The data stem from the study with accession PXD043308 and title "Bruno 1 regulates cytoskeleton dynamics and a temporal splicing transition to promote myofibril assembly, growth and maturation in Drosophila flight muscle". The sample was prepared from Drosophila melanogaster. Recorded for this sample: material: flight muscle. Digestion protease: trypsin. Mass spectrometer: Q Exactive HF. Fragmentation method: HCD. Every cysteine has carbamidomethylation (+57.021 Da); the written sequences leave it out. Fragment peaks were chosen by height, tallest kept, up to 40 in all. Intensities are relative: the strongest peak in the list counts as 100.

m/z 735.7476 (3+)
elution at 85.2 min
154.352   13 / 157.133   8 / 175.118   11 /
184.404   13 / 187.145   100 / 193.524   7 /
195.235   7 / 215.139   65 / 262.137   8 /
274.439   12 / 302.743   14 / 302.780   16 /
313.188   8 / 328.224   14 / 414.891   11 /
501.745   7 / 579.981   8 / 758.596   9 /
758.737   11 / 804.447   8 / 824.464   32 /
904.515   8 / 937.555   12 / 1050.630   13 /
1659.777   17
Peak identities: y2 +DK at 262.137, y5^2 +HLL at 313.188, y7 +AQ at 824.464, y8 +I at 937.555, y9 +L at 1050.630, y14^2 at 804.447, b2 +TL at 215.139, b3 +L at 328.224, a2 at 187.145
Best match: TLLAQANSDLQLIAQHLLDK
Confidence: 0.90
Error: +2.0 ppm
Intensity explained: 60%
Backbone bonds with an ion: 8 of 19
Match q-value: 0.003
From protein: Dynactin subunit 1 (DCTN1-p150, P13496)
Protein positions: 922-941
Neutral mass: 2204.221 Da
Residues the ladder does not order: T1-L2, A4-A6, N7-Q11, A14-Q15, H16-L18, D19-K20